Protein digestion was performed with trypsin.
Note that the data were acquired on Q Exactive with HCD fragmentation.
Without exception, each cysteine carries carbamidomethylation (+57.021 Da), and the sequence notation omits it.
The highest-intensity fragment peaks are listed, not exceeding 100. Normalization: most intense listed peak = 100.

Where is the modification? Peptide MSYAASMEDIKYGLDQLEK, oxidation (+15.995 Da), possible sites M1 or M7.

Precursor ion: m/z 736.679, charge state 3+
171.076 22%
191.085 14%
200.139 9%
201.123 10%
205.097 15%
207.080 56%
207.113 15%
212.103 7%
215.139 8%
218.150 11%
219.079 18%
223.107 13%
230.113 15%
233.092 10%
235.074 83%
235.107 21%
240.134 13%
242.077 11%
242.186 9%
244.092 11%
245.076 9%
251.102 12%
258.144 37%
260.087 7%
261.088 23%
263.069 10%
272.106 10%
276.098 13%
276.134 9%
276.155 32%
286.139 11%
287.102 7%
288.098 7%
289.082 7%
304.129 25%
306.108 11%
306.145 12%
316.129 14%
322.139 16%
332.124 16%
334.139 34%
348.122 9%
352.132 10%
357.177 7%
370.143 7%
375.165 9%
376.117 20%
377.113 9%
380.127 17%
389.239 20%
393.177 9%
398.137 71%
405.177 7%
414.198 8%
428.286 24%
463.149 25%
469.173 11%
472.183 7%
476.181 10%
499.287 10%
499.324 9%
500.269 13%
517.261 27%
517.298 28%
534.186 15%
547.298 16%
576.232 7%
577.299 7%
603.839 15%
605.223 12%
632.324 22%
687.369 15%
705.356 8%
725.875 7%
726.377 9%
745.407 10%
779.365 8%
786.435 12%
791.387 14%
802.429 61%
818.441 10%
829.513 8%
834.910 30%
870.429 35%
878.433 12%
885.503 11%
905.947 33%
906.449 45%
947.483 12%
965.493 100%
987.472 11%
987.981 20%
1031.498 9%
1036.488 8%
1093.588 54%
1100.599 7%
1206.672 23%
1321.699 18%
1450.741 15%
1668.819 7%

The site is M1, and the peptide is written M[Oxidation]SYAASMEDIKYGLDQLEK. Agreement with b2 at 235.074, b3 at 398.137 and y15²⁺ at 870.429 is found for M1 but not for M7.

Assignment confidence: almost certain, 99%
Peak identities: y2 = 276.155, y3 = 389.239, y4 = 517.298, y5 = 632.324, y6 = 745.407, y7 = 802.429, y8 = 965.493, y9 = 1093.588, y9²⁺ = 547.298, y10 = 1206.672, y10²⁺ = 603.839, y11 = 1321.699, y12 = 1450.741, y12²⁺ = 725.875, y13²⁺ = 791.387, y14 = 1668.819, y14²⁺ = 834.910, y15²⁺ = 870.429, y16²⁺ = 905.947, y17²⁺ = 987.472, b2 = 235.074, b3 = 398.137, b4 = 469.173, y2-H2O = 258.144, y4-H2O = 499.287, y4-NH3 = 500.269, y8-H2O = 947.483, b2-CH4SO = 171.076, b3-CH4SO = 334.139, b3-H2O = 380.127, b4-CH4SO = 405.177, a2 = 207.080, a3 = 370.143, internal SM-CO = 191.085, internal YA-CO = 207.113, internal AAS-H2O = 212.103, internal SM = 219.079, internal SY-CO = 223.107, internal AAS = 230.113, internal SY-H2O = 233.092, internal YA = 235.107, internal IK = 242.186, internal DQ = 244.092, internal ED = 245.076, internal SY = 251.102, internal ME = 261.088, internal GLD = 286.139, internal SYA-H2O = 304.129, internal YAA = 306.145, internal SYA = 322.139, internal SME = 348.122, internal LDQ = 357.177, internal MED = 376.117, internal SYAA = 393.177, internal GLDQ = 414.198, internal SMED = 463.149, y12²⁺ isotope = 726.377, y16²⁺ isotope = 906.449, y17²⁺ isotope = 987.981
Probably co-isolated: DSGIDVVVGLPEGSK (2+), giving b3 = 260.087, y5 = 517.261, y7 = 687.369, y8 = 786.435, y9 = 885.503